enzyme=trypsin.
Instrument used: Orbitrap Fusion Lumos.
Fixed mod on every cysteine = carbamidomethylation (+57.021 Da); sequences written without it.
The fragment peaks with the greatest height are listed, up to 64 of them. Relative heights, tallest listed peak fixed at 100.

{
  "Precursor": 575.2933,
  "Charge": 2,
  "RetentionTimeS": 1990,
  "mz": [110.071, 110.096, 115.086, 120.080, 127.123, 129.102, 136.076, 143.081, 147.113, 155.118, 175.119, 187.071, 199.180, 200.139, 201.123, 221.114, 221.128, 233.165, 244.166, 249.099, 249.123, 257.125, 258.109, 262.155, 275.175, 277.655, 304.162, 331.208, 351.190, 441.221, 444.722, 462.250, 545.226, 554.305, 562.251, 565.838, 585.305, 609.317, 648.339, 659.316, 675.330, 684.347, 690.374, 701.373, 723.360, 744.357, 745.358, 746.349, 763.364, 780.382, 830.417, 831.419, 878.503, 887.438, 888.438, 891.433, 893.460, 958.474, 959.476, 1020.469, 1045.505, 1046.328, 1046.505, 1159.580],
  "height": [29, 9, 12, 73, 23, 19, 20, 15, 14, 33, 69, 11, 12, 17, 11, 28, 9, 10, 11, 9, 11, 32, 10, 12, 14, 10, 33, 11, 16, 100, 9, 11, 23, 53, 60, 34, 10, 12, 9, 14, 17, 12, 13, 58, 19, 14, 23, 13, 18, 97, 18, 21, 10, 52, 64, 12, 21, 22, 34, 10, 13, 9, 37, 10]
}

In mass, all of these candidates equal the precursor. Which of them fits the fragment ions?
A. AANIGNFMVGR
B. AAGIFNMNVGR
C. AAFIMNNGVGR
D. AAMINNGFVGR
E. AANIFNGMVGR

Answer: A (AANIGNFMVGR). Ion types: b and y; matched: 9 for A, 3 for B, 3 for C, 3 for D and 7 for E.

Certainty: very high
Fragment matches:
115.086 → a2
120.080 → immonium F
143.081 → b2
175.119 → y1
257.125 → b3
331.208 → y3
462.250 → y4
609.317 → y5
723.360 → y6
780.382 → y7
893.460 → y8